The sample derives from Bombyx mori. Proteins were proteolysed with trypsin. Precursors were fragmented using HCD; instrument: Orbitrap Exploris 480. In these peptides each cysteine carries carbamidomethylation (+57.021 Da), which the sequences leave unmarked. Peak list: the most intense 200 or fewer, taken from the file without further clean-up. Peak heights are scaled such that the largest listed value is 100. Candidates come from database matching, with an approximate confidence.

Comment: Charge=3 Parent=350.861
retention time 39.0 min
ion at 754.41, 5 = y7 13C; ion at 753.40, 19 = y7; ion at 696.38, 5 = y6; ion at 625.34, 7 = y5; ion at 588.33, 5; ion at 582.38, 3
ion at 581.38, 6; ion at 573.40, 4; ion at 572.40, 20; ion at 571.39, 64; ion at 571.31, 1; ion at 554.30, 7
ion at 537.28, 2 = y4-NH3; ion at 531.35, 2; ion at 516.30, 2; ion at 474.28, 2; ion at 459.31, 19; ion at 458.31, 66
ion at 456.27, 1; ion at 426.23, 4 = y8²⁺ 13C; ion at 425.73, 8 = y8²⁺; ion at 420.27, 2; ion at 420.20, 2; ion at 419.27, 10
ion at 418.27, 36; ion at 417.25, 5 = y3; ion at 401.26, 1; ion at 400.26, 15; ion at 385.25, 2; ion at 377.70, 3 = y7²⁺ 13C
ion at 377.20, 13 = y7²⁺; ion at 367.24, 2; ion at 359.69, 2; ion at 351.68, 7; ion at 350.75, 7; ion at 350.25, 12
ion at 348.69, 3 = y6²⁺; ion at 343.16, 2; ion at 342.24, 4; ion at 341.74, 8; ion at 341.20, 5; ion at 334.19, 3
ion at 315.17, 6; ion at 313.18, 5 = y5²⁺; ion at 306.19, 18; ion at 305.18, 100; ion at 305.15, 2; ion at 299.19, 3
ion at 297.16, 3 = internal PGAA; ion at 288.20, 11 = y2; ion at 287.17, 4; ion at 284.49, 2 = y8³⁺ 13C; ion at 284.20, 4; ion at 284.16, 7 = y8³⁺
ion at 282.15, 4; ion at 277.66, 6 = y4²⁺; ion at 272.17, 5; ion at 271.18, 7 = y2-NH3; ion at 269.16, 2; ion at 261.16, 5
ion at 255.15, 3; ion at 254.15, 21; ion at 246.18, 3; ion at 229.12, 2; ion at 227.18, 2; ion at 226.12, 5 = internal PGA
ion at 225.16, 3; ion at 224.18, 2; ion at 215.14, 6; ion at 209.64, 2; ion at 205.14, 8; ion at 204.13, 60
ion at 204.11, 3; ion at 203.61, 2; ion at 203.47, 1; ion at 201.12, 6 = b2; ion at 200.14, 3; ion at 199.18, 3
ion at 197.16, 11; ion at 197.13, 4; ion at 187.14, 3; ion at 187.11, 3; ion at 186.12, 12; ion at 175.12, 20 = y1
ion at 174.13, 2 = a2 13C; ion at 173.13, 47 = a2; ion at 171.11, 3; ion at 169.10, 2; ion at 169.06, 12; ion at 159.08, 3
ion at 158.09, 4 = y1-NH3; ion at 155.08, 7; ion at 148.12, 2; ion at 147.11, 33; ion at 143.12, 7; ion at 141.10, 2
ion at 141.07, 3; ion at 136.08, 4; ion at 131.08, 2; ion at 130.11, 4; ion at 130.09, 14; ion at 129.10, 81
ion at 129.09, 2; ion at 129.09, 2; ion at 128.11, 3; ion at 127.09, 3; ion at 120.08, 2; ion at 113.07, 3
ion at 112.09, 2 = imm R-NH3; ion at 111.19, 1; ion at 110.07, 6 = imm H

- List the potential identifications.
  {"SLPGAAHELR": "almost certain"}